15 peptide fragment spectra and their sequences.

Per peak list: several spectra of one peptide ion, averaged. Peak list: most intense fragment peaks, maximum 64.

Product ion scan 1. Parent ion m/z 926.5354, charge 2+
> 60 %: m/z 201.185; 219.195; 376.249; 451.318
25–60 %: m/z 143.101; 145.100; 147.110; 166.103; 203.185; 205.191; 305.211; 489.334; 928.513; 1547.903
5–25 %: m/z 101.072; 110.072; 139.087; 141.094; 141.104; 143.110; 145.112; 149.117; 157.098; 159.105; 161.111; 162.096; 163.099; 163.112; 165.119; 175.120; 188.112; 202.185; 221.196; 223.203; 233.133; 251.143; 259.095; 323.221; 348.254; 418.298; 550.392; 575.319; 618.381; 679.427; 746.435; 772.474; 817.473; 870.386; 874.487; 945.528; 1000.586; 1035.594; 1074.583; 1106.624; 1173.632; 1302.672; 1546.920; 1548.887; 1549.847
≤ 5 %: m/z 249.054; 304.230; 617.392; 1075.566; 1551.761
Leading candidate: [+304.2054]-ALEAANADLEVK[+304.2054] (99%)
Chemical formula: C67[13C]14H138N20[15N]2O26 | Theoretical neutral mass: 1851.0563 Da | Residues whose order the peaks leave open: A4-N6, D8-L9
Peak labels:
tag ion	305.21
a1	348.25
b1	376.25
y1	451.32
b2	489.33
y2	550.39
b3	618.38
y3	679.43
b6	874.49
b7-NH3	928.51
b7	945.53
y7-H2O	1074.58
y7-NH3	1075.57
b9	1173.63
b10	1302.67

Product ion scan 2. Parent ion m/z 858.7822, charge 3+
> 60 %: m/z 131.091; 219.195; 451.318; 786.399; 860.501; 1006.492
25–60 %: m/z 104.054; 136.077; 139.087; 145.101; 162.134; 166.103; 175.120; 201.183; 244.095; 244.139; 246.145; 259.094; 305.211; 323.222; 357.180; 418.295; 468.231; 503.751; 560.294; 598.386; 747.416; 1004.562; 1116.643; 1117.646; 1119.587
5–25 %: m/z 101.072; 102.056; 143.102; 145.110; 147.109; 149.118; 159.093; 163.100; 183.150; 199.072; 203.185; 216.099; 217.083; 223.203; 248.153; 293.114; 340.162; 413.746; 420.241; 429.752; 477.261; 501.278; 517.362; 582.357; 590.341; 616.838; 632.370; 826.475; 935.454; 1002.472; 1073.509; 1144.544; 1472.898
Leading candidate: [+304.2054]-GAAQMDGAILVVAATDGPMPQTR (90%)
Chemical formula: C102[13C]7H184N31[15N]O35S2 | Theoretical neutral mass: 2573.3248 Da | Residues whose order the peaks leave open: G1-Q4, M5-G7, L10-V12, T15-D16, G17-M19, P20-T22
Peak labels:
Q immonium	101.07
M immonium	104.05
y1	175.12
tag ion	305.21
y4	501.28
b4	632.37
y7	786.40
b7	935.45
y9	1002.47
b8	1006.49
y10	1073.51
b9	1119.59
y11	1144.54

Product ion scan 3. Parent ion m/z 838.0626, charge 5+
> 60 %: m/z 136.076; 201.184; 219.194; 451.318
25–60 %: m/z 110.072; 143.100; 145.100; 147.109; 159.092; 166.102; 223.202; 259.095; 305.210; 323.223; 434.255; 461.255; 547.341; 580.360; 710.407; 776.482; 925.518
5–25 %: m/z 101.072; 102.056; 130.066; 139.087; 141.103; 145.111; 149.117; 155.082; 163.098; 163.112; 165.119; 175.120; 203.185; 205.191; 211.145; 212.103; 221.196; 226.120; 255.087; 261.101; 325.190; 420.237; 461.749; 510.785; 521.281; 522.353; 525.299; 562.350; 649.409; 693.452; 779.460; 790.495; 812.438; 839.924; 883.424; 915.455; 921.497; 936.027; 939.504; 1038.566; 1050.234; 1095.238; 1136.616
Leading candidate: [+304.2054]-ELYQTVYSEK[+304.2054]PGAVAAPTAGLHFDEPLLEK[+304.2054] (90%)
Chemical formula: C171[13C]21H301N44[15N]3O56 | Theoretical neutral mass: 4185.2766 Da | Residues whose order the peaks leave open: Q4-T5, Y7-K10, P11-A16, P17-E25, P26-L27
Peak labels:
Q immonium	101.07
E immonium	102.06
H immonium	110.07
Y immonium	136.08
internal PGA	226.12
tag ion	305.21
internal PGAV	325.19
b1	434.26
y1	451.32
b2	547.34
y2-H2O	562.35
y2	580.36
y3	693.45
b3	710.41
internal YSEK[+304.2054]	812.44
b5-H2O	921.50
b10 2+	925.52
y14 2+	936.03
b5	939.50
b6	1038.57
y24 3+	1050.23
b25 3+	1095.24

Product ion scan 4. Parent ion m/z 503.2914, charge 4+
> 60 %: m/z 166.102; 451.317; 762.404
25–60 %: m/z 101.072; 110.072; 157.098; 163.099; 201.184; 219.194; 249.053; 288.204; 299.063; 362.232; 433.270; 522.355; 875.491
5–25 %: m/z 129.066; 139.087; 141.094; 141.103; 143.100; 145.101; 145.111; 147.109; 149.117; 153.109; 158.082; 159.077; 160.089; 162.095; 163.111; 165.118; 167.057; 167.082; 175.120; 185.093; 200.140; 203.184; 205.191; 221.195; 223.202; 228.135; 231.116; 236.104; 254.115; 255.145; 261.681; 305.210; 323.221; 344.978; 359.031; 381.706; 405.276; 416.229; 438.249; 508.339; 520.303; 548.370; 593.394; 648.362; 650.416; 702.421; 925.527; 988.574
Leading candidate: [+304.2054]-GASQNIIPSSTGAAK[+304.2054] (99%)
Chemical formula: C72[13C]14H148N24[15N]2O28 | Theoretical neutral mass: 2009.1367 Da | Residues whose order the peaks leave open: S9-T11
Peak labels:
Q immonium	101.07
y2 2+	261.68
tag ion	305.21
b1	362.23
a2	405.28
b2	433.27
y1	451.32
b3	520.30
y2	522.36
y3	593.39
b4	648.36
y4	650.42
b5	762.40
b6	875.49
y7	925.53
b7	988.57

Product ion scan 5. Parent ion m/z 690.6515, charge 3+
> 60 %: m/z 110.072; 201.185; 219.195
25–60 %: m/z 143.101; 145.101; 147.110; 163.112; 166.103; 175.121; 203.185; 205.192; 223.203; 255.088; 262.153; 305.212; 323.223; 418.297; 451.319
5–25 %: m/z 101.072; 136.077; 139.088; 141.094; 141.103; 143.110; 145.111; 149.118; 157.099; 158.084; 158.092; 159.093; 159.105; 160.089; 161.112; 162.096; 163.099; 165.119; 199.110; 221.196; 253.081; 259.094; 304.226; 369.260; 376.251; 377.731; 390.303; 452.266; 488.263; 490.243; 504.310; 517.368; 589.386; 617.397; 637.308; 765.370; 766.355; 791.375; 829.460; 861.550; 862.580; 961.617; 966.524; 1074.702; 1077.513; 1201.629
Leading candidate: [+304.2054]-FSSC[+57.0215]GGGGGSFGAGGGFGSR (90%)
Chemical formula: C80[13C]7H128N27[15N]O29S | Theoretical neutral mass: 2068.9328 Da | Residues whose order the peaks leave open: F1-F11, G12-A13, G14-F17
Peak labels:
y1-NH3	158.09
y3 2+	160.09
y1	175.12
y2	262.15
tag ion	305.21
y7	637.31
y9	765.37

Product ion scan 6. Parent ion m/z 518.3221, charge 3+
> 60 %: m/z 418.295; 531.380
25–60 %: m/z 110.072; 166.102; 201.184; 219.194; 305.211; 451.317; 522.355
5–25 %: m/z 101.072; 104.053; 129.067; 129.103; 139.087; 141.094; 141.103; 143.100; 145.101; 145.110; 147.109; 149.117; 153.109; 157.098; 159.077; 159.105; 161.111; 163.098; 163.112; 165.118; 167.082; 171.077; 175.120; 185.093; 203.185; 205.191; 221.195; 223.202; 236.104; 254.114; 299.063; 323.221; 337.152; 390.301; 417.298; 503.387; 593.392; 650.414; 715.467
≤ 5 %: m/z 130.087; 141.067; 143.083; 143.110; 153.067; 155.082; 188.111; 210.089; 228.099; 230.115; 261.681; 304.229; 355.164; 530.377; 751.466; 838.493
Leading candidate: [+304.2054]-IIPSSTGAAK[+304.2054] (99%)
Chemical formula: C55[13C]14H121N17[15N]2O20 | Theoretical neutral mass: 1551.9446 Da | Residues whose order the peaks leave open: P3-S4
Peak labels:
internal TGA	230.12
y2 2+	261.68
tag ion	305.21
a1	390.30
b1	418.30
y1	451.32
a2	503.39
y2	522.36
b2	531.38
y3	593.39
y4	650.41
b4	715.47
y5	751.47
y6	838.49

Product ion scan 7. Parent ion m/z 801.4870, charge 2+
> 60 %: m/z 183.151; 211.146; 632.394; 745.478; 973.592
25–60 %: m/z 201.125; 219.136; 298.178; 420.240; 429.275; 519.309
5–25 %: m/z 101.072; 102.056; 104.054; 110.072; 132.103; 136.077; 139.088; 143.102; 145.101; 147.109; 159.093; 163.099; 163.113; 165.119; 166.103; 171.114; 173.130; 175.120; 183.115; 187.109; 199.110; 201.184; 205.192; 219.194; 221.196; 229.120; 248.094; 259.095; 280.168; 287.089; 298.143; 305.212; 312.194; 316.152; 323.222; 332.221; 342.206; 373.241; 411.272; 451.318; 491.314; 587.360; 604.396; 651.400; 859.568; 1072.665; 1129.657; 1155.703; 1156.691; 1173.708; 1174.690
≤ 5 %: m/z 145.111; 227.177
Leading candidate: [+304.2054]-DVLLLDVTPLSL (99%)
Chemical formula: C67[13C]7H128N15[15N]O22 | Theoretical neutral mass: 1600.9594 Da | Residues whose order the peaks leave open: L5-D6
Peak labels:
y1	132.10
internal TP-CO	171.11
internal PL-CO	183.15
internal TP	199.11
y2-H2O	201.13
internal PL	211.15
y2	219.14
internal LL	227.18
internal LD	229.12
internal VTP-H2O	280.17
internal DVT-H2O	298.14
internal VTP	298.18
tag ion	305.21
internal TPL	312.19
internal DVT	316.15
y3	332.22
internal LLD	342.21
y4-H2O	411.27
b1	420.24
y4	429.28
a2	491.31
b2	519.31
a3	604.40
b3	632.39
b4	745.48
b6	973.59
b7	1072.67
b8-H2O	1155.70
b8-H2O isotope	1156.69
b8	1173.71

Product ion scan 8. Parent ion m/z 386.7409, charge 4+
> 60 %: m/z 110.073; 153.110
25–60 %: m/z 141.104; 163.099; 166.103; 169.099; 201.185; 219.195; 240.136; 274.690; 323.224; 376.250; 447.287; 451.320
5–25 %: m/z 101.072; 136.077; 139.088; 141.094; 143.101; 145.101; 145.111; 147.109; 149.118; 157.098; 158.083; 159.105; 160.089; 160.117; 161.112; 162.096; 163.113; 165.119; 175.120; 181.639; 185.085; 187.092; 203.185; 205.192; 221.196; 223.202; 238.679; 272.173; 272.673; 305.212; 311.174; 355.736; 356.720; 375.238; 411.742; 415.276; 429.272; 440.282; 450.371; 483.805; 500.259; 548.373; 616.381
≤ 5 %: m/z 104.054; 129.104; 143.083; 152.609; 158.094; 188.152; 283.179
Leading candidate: [+304.2054]-AAPAPAAAAPK[+304.2054] (90%)
Chemical formula: C56[13C]14H118N18[15N]2O18 | Theoretical neutral mass: 1542.9343 Da | Residues whose order the peaks leave open: P3-A9
Peak labels:
y2 2+	274.69
tag ion	305.21
b1	376.25
b2-H2O	429.27
b2	447.29
y1	451.32
y2	548.37

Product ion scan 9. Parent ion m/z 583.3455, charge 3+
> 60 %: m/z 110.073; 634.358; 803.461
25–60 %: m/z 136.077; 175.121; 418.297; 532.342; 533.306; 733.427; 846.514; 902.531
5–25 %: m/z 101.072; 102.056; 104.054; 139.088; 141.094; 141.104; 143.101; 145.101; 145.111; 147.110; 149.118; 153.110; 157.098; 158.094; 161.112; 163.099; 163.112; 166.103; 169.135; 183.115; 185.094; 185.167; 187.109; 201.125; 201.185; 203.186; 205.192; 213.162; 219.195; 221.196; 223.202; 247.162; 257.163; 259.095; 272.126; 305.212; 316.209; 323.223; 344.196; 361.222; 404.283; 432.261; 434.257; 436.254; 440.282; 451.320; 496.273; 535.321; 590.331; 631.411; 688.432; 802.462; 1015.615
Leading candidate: [+304.2054]-INVGDVLVTTASVR (99%)
Chemical formula: C69[13C]7H134N21[15N]O24 | Theoretical neutral mass: 1747.0147 Da | Residues whose order the peaks leave open: S12-V13
Peak labels:
internal VG	157.10
y1-NH3	158.09
y1	175.12
internal VT-H2O	183.12
internal VL-CO	185.17
internal SV	187.11
internal VT	201.13
internal VL	213.16
y2-NH3	257.16
internal VGD	272.13
tag ion	305.21
y3-NH3	344.20
y3	361.22
b1	418.30
y4	432.26
b2	532.34
y5	533.31
b3	631.41
y6	634.36
b4	688.43
y7	733.43
b5	803.46
y8	846.51
b6	902.53
b7	1015.62

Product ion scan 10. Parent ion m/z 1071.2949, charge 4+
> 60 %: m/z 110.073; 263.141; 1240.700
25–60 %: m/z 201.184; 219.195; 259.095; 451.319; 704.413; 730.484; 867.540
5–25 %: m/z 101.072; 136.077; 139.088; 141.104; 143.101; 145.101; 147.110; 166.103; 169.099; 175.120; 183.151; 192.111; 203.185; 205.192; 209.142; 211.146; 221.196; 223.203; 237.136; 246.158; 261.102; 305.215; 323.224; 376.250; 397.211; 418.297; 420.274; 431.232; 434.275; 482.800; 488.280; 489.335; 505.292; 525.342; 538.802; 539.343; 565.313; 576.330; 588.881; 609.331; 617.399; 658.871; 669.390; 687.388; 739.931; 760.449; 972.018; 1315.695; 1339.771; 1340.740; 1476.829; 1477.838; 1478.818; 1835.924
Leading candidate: [+304.2054]-AIQLHPLVC[+57.0215]AAYN[+0.9840]ADFDGDQMAVHVPLTLEAQLEAR (99%)
Chemical formula: C182[13C]7H297N50[15N]O58S2 | Theoretical neutral mass: 4281.1505 Da | Residues whose order the peaks leave open: C9-A10, Y12-D15, F16-V23, P26-E30, A31-Q32, L33-E34
Peak labels:
Q immonium	101.07
H immonium	110.07
Y immonium	136.08
y1	175.12
internal PL-CO	183.15
internal VH-CO	209.14
internal PL	211.15
internal VH	237.14
y2	246.16
tag ion	305.22
b1	376.25
b5 2+	434.28
b6 2+	482.80
y4	488.28
b2	489.34
b7 2+	539.34
b8 2+	588.88
b3	617.40
y6	687.39
b10 2+	704.41
b4	730.48
b11 2+	739.93
b5	867.54
b15 2+	972.02
y11	1240.70
y12	1339.77
y13	1476.83
y13 isotope	1477.84
y13 2nd isotope	1478.82

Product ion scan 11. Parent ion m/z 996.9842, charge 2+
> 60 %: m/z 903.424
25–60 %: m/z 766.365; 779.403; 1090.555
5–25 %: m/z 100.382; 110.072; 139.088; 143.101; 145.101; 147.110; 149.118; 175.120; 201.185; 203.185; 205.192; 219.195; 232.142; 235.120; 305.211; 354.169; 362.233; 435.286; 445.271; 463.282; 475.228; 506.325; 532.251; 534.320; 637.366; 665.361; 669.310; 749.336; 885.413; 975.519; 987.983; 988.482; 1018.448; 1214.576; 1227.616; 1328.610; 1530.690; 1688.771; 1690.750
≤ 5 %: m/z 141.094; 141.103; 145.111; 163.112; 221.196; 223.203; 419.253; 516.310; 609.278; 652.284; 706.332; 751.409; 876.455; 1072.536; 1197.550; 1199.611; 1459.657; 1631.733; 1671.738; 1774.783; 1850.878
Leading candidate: [+304.2054]-GTAMNPVDHPHGGGEGR (99%)
Chemical formula: C75[13C]7H129N28[15N]O27S | Theoretical neutral mass: 1991.9539 Da | Residues whose order the peaks leave open: G13-E15
Peak labels:
H immonium	110.07
y1	175.12
y2	232.14
internal HP	235.12
tag ion	305.21
b1	362.23
a2	435.29
b2-H2O	445.27
b2	463.28
y5	475.23
a3	506.33
b3-H2O	516.31
y6	532.25
b3	534.32
a4	637.37
y7-NH3	652.28
b4	665.36
y7	669.31
y8-NH3	749.34
a5	751.41
y8	766.37
b5	779.40
b6	876.46
y9-H2O	885.41
y9	903.42
b7	975.52
precursor-H2O 2+	987.98
precursor-NH3 2+	988.48
y10	1018.45
b8-H2O	1072.54
b8	1090.56
y12-NH3	1197.55
a9	1199.61
y12	1214.58
b9	1227.62
y13	1328.61
y14	1459.66
y15	1530.69
y16	1631.73

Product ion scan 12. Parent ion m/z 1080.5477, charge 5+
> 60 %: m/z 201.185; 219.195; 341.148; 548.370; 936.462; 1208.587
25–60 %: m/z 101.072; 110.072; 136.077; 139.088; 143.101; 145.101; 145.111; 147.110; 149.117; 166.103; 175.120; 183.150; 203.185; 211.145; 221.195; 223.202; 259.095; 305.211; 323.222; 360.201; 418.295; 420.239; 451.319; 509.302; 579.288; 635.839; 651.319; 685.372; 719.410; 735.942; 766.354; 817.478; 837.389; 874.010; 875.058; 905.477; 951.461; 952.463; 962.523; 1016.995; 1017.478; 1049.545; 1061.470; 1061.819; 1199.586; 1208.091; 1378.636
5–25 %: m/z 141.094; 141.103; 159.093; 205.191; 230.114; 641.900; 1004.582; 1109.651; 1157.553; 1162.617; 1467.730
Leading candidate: [+304.2054]-DLWWHDLVEQASDQHQAEEMNAEDPLFILYTSGSTGK[+304.2054]PK[+304.2054] (90%)
Chemical formula: C220[13C]21H365N60[15N]3O75S | Theoretical neutral mass: 5397.7020 Da | Residues whose order the peaks leave open: L2-W3, H5-D6, E9-D24, P25-I28, T31-S32, G33-K37
Peak labels:
Q immonium	101.07
H immonium	110.07
Y immonium	136.08
W immonium	159.09
tag ion	305.21
b1	420.24
y1	451.32
y2	548.37
b6 2+	579.29
b7 2+	635.84
y7 2+	641.90
b8 2+	685.37
b3	719.41
y9 2+	735.94
y10 2+	817.48
y11 2+	874.01
b4	905.48
b24 3+	1061.47
b24 3+ isotope	1061.82
b6	1157.55

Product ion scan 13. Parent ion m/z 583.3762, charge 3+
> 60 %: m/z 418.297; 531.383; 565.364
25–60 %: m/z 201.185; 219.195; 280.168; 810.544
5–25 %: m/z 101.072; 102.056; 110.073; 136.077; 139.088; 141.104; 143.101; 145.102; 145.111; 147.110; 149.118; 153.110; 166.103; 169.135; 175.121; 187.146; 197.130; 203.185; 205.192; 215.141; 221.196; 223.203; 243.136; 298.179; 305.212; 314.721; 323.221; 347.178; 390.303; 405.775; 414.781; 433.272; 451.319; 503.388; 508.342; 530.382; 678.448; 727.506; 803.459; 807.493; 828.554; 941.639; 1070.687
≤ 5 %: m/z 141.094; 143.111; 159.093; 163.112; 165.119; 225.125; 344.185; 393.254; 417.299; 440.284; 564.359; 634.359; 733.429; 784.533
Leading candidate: [+304.2054]-IIPVTLELGGK[+304.2054] (99%)
Chemical formula: C67[13C]14H142N18[15N]2O21 | Theoretical neutral mass: 1747.1069 Da | Residues whose order the peaks leave open: P3-V4
Peak labels:
E immonium	102.06
internal PV-CO	169.14
internal TL-CO	187.15
internal PV	197.13
internal TL	215.14
internal LE-H2O	225.13
internal LE	243.14
internal PVT-H2O	280.17
internal PVT	298.18
tag ion	305.21
internal TLE	344.19
a1	390.30
b1	418.30
y1	451.32
a2	503.39
y2	508.34
b2	531.38
y3	565.36
y4	678.45
b4	727.51
y5	807.49
b5-H2O	810.54
b5	828.55
b6	941.64
b7	1070.69

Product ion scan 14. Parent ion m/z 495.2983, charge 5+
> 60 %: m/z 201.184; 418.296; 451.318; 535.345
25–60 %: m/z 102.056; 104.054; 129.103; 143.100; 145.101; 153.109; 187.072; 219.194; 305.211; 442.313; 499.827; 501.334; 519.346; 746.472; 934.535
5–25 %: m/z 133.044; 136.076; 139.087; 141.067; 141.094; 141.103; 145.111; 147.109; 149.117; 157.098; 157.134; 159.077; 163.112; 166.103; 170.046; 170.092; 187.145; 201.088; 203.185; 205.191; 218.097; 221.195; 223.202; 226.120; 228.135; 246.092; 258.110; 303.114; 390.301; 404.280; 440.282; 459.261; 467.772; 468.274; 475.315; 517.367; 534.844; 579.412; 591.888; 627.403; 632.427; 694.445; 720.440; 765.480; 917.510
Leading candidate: [+304.2054]-ITLNMGVGEAIADK[+304.2054]K[+304.2054] (99%)
Chemical formula: C88[13C]21H190N27[15N]3O31S | Theoretical neutral mass: 2471.4550 Da | Residues whose order the peaks leave open: M5-G6, G8-E9
Peak labels:
E immonium	102.06
M immonium	104.05
internal GEA	258.11
internal NMG	303.11
tag ion	305.21
a1	390.30
b1	418.30
y2 2+	442.31
y1	451.32
y3 2+	499.83
b2-H2O	501.33
b2	519.35
y4 2+	535.35
y5 2+	591.89
y6 2+	627.40
b3	632.43
y8 2+	720.44
b4	746.47
b6-NH3	917.51
b6	934.54

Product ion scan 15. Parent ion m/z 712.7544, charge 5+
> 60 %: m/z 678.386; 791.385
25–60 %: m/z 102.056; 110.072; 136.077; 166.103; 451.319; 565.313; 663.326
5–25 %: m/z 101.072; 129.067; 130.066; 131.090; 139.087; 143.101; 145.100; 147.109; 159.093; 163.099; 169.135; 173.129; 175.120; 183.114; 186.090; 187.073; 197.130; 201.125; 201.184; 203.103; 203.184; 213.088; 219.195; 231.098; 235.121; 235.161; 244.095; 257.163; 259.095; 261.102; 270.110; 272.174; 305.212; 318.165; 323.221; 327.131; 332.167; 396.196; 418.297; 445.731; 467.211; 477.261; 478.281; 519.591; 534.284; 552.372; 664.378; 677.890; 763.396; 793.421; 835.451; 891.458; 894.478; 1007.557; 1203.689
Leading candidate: [+304.2054]-GDGEQVAGGETVANWDPHTMPVITEVSGFVR (90%)
Chemical formula: C148[13C]7H239N42[15N]O51S | Theoretical neutral mass: 3558.7356 Da | Residues whose order the peaks leave open: G1-D2, V6-D16, P17-M20, P21-V22, G28-V30
Peak labels:
Q immonium	101.07
E immonium	102.06
H immonium	110.07
W immonium	159.09
y1	175.12
internal AGG	186.09
internal GGE	244.10
y2-NH3	257.16
tag ion	305.21
internal PHTM	467.21
b2	477.26
y4	478.28
b3	534.28
y5	565.31
b4	663.33
y6	664.38
a5	763.40
b5	791.39
y7	793.42
y15 2+	835.45
y8	894.48
y9	1007.56
y11	1203.69

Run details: The sample derives from Escherichia coli. Ions fragmented via HCD.